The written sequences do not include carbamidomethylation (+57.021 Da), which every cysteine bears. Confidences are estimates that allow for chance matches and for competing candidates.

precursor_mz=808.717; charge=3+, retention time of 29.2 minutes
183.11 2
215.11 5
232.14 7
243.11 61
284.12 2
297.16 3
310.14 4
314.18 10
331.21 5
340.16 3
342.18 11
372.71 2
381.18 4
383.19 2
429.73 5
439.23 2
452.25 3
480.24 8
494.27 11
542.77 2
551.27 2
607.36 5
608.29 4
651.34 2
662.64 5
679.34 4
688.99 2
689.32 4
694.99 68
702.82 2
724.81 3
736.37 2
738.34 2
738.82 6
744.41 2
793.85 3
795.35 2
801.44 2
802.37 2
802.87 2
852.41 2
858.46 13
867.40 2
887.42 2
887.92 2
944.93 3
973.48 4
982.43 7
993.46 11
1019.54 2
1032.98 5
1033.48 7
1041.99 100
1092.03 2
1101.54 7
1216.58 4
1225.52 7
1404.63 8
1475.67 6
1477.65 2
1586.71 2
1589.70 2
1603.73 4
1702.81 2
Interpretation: GGQVPPDAVQAGMDQDGGHIYVGR - 99%
Modifications: none | Explained intensity: 71% | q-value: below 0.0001 | Source protein: Uncharacterized protein (NEZAVI_LOCUS11862, A0A9P0HJN3) | Location: 30-53 | Taxon: Nezara viridula | Neutral mass: 2423.129 Da
Marked peaks: 215.11 [a(3)] | 232.14 [y(2)] | 243.11 [b(3)] | 284.12 [internal-PDA] | 310.14 [internal-PPD] | 314.18 [y(3)-NH3] | 331.21 [y(3)] | 342.18 [b(4)] | 372.71 [y(6) 2+] | 381.18 [internal-PPDA] | 383.19 [internal-PDAV] | 429.73 [y(8) 2+] | 439.23 [b(5)] | 480.24 [internal-PPDAV] | 494.27 [y(4)] | 551.27 [y(10) 2+] | 607.36 [y(5)] | 702.82 [y(13) 2+] | 738.34 [y(14) 2+] | 744.41 [y(6)] | 793.85 [y(15)-NH3 2+] | 801.44 [y(7)] | 802.37 [y(15) 2+] | 802.87 [y(15) 2+ 13C] | 858.46 [y(8)] | 887.42 [y(17) 2+] | 887.92 [y(17) 2+ 13C] | 944.93 [y(18) 2+] | 973.48 [y(9)] | 993.46 [y(19) 2+] | 1032.98 [y(20)-H2O 2+] | 1033.48 [y(20)-NH3 2+] | 1041.99 [y(20) 2+] | 1101.54 [y(10)] | 1216.58 [y(11)] | 1404.63 [y(13)] | 1475.67 [y(14)] | 1586.71 [y(15)-NH3] | 1603.73 [y(15)] | 1702.81 [y(16)]

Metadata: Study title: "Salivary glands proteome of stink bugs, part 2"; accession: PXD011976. Sample organism: Nezara viridula. Sample conditions: material: salivary glands; sex and stage: mature female; extract: soluble protein extract, trypsin digest. Digestion was done with trypsin. Instrument: Q Exactive Plus.